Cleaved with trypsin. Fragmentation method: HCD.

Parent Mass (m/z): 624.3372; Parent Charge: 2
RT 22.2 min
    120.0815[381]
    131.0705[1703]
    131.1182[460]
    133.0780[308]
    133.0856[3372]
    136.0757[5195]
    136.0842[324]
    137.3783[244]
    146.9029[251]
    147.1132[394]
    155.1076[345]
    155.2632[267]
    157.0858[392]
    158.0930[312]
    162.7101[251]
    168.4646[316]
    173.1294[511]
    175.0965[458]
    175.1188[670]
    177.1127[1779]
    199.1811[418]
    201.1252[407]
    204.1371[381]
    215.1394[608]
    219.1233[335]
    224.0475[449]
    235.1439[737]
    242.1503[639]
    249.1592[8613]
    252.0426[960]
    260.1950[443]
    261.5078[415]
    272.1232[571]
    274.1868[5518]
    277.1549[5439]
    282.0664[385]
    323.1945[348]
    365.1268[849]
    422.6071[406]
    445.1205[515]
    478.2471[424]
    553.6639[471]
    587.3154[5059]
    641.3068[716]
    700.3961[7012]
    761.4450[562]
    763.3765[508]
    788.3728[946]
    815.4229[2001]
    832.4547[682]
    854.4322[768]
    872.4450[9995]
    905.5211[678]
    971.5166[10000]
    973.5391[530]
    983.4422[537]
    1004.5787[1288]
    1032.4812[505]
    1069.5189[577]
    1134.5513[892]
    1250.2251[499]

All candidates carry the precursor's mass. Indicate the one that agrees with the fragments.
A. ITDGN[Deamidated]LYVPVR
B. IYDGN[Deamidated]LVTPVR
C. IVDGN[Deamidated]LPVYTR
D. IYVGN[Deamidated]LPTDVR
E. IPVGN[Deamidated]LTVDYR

D

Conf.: 0.99
Peak assignments: 175.1188 [y1], 274.1868 [y2], 587.3154 [y5], 700.3961 [y6], 815.4229 [y7], 872.4450 [y8], 971.5166 [y9], 277.1549 [b2], 158.0930 [y1-NH3], 854.4322 [y8-H2O], 249.1592 [a2], 272.1232 [internal-VGN[Deamidated]], 136.0757 [Y immonium]